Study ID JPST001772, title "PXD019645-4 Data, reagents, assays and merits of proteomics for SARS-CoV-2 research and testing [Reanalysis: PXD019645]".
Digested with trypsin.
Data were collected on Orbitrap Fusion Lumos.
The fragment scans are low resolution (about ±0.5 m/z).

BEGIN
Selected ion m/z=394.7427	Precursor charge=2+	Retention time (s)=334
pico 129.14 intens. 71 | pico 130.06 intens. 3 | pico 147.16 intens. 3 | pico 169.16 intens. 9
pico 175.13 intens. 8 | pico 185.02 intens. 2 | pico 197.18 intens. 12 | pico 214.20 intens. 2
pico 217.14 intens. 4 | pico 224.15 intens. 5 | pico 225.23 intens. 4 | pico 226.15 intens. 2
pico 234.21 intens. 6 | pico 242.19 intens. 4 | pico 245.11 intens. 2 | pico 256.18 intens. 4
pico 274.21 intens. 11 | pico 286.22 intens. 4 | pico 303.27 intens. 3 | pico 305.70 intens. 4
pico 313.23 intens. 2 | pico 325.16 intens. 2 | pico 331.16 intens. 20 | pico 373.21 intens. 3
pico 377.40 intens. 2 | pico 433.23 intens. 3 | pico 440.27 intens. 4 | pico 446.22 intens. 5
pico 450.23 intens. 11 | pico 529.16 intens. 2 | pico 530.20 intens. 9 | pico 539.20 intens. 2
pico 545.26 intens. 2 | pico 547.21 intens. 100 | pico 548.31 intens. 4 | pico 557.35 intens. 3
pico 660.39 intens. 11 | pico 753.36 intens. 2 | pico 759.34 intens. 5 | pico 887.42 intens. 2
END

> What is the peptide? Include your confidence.
1. AGLPFKR (98%)

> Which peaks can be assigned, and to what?
y1+ = 175.13 | y2+ = 303.27 | y3+ = 450.23 | y4+ = 547.21 | y4++ = 274.21 | y5+ = 660.39 | y5++ = 331.16 | b2+ = 129.14 | b3+ = 242.19 | y2-NH3+ = 286.22 | y3-NH3+ = 433.23 | b3-H2O+ = 224.15 | a3+ = 214.20 | y4+ 13C = 548.31